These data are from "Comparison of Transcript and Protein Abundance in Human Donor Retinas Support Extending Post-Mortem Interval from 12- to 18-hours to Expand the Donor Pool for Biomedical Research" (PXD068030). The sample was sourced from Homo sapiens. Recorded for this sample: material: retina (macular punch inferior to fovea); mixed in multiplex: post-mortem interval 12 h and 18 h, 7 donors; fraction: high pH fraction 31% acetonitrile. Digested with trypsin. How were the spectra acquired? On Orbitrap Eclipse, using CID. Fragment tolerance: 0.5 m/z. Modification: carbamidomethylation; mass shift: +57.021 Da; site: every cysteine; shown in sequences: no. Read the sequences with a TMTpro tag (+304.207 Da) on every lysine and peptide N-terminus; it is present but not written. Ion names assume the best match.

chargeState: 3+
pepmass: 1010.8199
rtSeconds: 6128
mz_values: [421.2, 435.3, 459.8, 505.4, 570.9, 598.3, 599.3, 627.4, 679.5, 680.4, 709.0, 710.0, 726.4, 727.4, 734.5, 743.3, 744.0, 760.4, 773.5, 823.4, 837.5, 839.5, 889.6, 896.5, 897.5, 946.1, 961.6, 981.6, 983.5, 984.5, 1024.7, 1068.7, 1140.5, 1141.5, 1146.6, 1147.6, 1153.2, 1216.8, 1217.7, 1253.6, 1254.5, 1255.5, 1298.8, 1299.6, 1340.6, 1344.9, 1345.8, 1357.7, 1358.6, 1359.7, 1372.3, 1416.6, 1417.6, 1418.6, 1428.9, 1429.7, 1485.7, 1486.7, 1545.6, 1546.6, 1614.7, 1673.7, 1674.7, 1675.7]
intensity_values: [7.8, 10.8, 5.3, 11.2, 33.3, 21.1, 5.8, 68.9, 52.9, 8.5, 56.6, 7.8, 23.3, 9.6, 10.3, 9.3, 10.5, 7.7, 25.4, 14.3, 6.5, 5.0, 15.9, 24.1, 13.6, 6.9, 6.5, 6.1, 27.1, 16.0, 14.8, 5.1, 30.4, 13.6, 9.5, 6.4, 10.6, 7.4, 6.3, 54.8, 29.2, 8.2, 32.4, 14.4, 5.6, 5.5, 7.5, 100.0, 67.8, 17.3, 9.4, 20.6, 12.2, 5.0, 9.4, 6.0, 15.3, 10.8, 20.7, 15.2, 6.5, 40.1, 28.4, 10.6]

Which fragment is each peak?
| m/z | ion |
|---|---|
| 435.3 | y3 +FLR |
| 598.3 | y4 +Y |
| 726.4 | y5 +Q |
| 839.5 | y6 +L |
| 896.5 | y7 +G |
| 983.5 | y8 +S |
| 1146.6 | y9 +Y |
| 1357.7 | y11 +PN |
| 679.5 | y11^2 |
| 1485.7 | y12 +Q |
| 743.3 | y12^2 |
| 1614.7 | y13 +E |
| 889.6 | y14^2 +Y |
| 946.1 | y15^2 +L |
| 823.4 | b5 |
| 505.4 | b6^2 +W |
| 1140.5 | b7 +M |
| 570.9 | b7^2 |
| 1253.6 | b8 +L |
| 627.4 | b8^2 |
| 1416.6 | b9 +Y |
| 709.0 | b9^2 |
| 1545.6 | b10 +E |
| 773.5 | b10^2 |
| 1673.7 | b11 +Q |
| 837.5 | b11^2 |
| 1024.7 | b14^2 +PNY |
| 1153.2 | b17^2 +SGL |
| 1298.8 | b19^2 +QY |
| 1372.3 | b20^2 +F |
| 1428.9 | b21^2 +L |
| 1340.6 | y11-NH3 |
| 734.5 | y12-H2O^2 |
| 599.3 | y4 isotope |
| 727.4 | y5 isotope |
| 897.5 | y7 isotope |
| 984.5 | y8 isotope |
| 1141.5 | b7 isotope |
| 1147.6 | y9 isotope |
| 1254.5 | b8 isotope |
| 1358.6 | y11 isotope |
| 1417.6 | b9 isotope |
| 1486.7 | y12 isotope |
| 1546.6 | b10 isotope |
| 1674.7 | b11 isotope |

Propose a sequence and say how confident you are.
- VDSGCWMLYEQPNYSGLQYFLR, near certain